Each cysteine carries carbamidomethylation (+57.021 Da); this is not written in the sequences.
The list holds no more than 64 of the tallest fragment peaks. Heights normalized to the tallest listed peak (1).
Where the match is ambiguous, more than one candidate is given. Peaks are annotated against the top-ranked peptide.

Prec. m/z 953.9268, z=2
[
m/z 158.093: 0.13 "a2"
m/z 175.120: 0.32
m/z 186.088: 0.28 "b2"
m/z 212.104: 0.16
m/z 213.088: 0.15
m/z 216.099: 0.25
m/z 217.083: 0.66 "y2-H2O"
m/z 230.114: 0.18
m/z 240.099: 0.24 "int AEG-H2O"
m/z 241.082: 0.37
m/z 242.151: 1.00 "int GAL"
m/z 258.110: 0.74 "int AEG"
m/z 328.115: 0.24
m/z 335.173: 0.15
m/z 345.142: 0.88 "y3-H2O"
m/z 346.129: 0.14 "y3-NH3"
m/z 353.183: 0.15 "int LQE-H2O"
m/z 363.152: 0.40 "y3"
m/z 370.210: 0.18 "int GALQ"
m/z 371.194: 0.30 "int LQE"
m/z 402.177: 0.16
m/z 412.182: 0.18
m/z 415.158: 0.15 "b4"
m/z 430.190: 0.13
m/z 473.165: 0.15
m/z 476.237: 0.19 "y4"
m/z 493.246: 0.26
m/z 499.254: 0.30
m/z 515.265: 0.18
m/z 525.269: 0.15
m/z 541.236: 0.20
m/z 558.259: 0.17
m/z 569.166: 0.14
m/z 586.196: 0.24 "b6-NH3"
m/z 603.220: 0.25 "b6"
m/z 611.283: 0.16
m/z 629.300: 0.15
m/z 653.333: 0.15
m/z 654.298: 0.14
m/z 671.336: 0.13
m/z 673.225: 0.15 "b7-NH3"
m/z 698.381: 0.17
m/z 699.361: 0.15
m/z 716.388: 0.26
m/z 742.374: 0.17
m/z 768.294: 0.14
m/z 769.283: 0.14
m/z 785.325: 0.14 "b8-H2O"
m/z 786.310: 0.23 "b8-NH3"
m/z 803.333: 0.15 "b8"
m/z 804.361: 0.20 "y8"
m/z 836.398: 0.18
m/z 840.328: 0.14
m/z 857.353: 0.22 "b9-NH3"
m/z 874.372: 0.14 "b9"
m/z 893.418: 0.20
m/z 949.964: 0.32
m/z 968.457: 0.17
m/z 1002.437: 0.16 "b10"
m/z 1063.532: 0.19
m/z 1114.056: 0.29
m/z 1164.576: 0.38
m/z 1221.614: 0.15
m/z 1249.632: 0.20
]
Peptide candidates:
1. NANDGMSLAQTAEGALQES - confident
Modified residues: none; Calculated monoisotopic mass: 1905.8374 Da; Bonds covered: 9 of 18; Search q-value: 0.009; Source protein: Flagellin (fliC, Q884Y7); Residues: 67-85; Termini: one end was not made by the enzyme; Order taken from the database: N1-A2, N3-D4, G5-M6, S7-L8, A12-A15, Q17-S19

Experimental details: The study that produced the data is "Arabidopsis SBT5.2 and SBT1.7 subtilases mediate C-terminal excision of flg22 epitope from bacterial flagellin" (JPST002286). Sample conditions: organism: Arabidopsis thaliana; strain: Columbia; material: submerged culture medium; genotype: wild type; medium: B5 liquid medium with 1% sucrose; extract: Lys-C/trypsin digest. The proteins were cleaved with trypsin. The measurements used Q Exactive as the mass spectrometer and HCD for fragmentation.